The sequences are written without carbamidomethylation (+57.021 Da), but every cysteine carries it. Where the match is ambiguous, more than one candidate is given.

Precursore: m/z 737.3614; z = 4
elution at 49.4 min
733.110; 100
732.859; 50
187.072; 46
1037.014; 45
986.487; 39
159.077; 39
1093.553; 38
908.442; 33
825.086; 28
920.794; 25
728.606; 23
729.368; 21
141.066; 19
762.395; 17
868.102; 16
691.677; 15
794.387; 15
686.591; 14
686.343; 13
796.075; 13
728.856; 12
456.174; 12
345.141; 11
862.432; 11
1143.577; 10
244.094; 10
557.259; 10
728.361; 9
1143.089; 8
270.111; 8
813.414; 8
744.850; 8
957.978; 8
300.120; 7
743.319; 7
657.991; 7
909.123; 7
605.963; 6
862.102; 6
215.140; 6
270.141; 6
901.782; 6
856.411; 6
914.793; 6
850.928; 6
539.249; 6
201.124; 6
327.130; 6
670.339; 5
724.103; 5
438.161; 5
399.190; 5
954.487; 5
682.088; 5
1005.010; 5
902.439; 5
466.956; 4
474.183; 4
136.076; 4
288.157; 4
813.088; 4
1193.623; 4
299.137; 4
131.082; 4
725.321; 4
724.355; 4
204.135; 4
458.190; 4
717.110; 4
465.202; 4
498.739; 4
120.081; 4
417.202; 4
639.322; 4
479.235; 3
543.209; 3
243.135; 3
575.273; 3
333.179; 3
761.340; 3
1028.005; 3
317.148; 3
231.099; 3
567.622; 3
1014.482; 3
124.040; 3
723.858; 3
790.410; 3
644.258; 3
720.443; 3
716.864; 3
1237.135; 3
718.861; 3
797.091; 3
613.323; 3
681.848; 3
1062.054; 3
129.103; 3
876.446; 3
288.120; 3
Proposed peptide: GEGTESTVITGVDIVM(ox)NHHLQETSFTK 99%
Modifications: oxidation on M16
Bond coverage: 14 of 26
Observed mass: 2945.416 Da
Residues the ladder does not order: G1-E2, M16-K27
Marked peaks: 744.850 -> y12^2+; 794.387 -> y13^2+ +V; 850.928 -> y14^2+ +I; 567.622 -> y14^3+; 908.442 -> y15^2+ +D; 605.963 -> y15^3+; 957.978 -> y16^2+ +V; 986.487 -> y17^2+ +G; 657.991 -> y17^3+; 1037.014 -> y18^2+ +T; 691.677 -> y18^3+; 1093.553 -> y19^2+ +I; 729.368 -> y19^3+; 1143.089 -> y20^2+ +V; 762.395 -> y20^3+; 1193.623 -> y21^2+ +T; 796.075 -> y21^3+; 1237.135 -> y22^2+ +S; 825.086 -> y22^3+; 868.102 -> y23^3+ +E; 901.782 -> y24^3+ +T; 920.794 -> y25^3+ +G; 187.072 -> b2 +GE; 244.094 -> b3 +G; 345.141 -> b4 +T; 474.183 -> b5 +E; 761.340 -> b8 +STV; 129.103 -> y1-H2O; 876.446 -> y15-CH4SO^2+; 954.487 -> y17-CH4SO^2+; 1005.010 -> y18-CH4SO^2+; 1028.005 -> y18-H2O^2+; 327.130 -> b4-H2O; 456.174 -> b5-H2O; 543.209 -> b6-H2O; 644.258 -> b7-H2O; 743.319 -> b8-H2O; 856.411 -> b9-H2O; 1014.482 -> b11-H2O; 159.077 -> a2; 317.148 -> a4; 732.859 -> prec-H2O^4+; 733.110 -> prec-NH3^4+; 201.124 -> int TV; 215.140 -> int IT; 231.099 -> int TE; 270.111 -> int EGT-H2O; 288.120 -> int EGT; 288.157 -> int STV; 417.202 -> int ESTV; 465.202 -> int ETSF; 120.081 -> imm(F)

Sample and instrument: The specimen is from Homo sapiens. The method of fragmentation was HCD.